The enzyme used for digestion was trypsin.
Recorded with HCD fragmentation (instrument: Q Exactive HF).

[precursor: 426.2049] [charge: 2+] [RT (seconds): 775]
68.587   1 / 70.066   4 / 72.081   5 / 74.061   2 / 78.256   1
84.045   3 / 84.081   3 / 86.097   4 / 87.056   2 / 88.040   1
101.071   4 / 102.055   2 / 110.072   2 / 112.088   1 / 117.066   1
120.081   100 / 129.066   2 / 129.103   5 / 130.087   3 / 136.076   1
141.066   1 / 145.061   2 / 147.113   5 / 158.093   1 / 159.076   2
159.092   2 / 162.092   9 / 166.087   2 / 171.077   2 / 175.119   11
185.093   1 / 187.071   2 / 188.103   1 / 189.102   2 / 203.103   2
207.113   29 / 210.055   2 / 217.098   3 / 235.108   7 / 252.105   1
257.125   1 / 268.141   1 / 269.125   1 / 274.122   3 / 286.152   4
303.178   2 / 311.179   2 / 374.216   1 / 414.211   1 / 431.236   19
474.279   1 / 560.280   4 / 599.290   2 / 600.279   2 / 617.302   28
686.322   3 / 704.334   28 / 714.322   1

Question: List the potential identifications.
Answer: FSGEGAQR
Confidence: 0.99
Close rivals: n/a

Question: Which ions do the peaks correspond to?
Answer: 175.119 y1 +R, 303.178 y2 +Q, 374.216 y3 +A, 431.236 y4 +G, 560.280 y5 +E, 617.302 y6 +G, 704.334 y7 +S, 235.108 b2 +FS, 158.093 y1-NH3, 286.152 y2-NH3, 414.211 y4-NH3, 599.290 y6-H2O, 600.279 y6-NH3, 686.322 y7-H2O, 217.098 b2-H2O, 274.122 b3-H2O, 207.113 a2, 117.066 int(SG-CO), 129.066 int(GA), 145.061 int(SG), 159.076 int(GE-CO), 187.071 int(GE), 257.125 int(GAQ), 84.045 E-H2O immonium, 101.071 Q immonium, 102.055 E immonium, 112.088 R-NH3 immonium, 120.081 F immonium

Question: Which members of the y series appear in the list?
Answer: y1, y2, y3, y4, y5, y6 and y7.

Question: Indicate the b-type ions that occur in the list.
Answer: b2.